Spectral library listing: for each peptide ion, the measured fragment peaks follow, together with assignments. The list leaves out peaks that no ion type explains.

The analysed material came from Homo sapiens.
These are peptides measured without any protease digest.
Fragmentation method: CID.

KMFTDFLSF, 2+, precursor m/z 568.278
166.086[11] [y1] 235.107[3] [y2-H2O] 253.117[50] [y2] 260.142[3] [b2] 366.202[10] [y3]
407.211[10] [b3] 485.738[12] [b8++] 508.257[5] [b4] 513.272[5] [y4] 623.284[13] [b5]
628.294[4] [y5] 729.345[6] [y6] 770.354[14] [b6] 883.435[100] [b7] 952.455[5] [b8-H2O]
970.467[96] [b8]
Confidence: very high